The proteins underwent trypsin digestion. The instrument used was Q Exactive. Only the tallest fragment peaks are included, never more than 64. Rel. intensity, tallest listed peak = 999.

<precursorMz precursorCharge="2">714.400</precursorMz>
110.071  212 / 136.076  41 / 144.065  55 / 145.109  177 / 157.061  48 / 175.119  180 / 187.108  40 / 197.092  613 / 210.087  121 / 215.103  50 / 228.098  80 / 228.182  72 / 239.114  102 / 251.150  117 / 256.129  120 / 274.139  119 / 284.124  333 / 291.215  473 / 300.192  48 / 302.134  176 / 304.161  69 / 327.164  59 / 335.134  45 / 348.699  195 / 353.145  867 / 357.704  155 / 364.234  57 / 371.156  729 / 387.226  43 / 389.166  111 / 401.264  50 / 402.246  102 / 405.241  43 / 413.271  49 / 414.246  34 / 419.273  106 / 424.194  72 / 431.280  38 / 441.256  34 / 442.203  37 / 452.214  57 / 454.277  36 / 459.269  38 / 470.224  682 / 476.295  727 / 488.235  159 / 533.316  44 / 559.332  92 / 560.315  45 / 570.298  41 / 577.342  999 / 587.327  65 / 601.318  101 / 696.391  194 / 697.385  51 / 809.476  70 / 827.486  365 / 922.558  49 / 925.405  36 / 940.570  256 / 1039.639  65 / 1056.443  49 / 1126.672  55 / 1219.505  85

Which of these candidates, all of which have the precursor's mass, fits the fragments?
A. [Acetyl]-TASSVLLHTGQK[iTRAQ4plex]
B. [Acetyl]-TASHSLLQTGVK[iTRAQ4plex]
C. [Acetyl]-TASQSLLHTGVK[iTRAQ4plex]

A, [Acetyl]-TASSVLLHTGQK[iTRAQ4plex].

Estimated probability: 99%
Fragment ions:
H immonium: 110.071
b1: 144.065
intact tag: 145.109
a2: 187.108
b2-H2O: 197.092
b2: 215.103
int HT: 239.114
int LH: 251.150
a3: 274.139
b3-H2O: 284.124
y1: 291.215
int SVL: 300.192
b3: 302.134
int LLH: 364.234
b4-H2O: 371.156
int SSVL: 387.226
b4: 389.166
y2-H2O: 401.264
y2-NH3: 402.246
y6-H2O 2+: 405.241
y6 2+: 414.246
y2: 419.273
int HTGQ: 424.194
y3-NH3: 459.269
b5-H2O: 470.224
y3: 476.295
b5: 488.235
y4-H2O: 559.332
y4-NH3: 560.315
y4: 577.342
b6: 601.318
b7-H2O: 696.391
y6-H2O: 809.476
y6: 827.486
y7-H2O: 922.558
y7: 940.570
y8: 1039.639
y9: 1126.672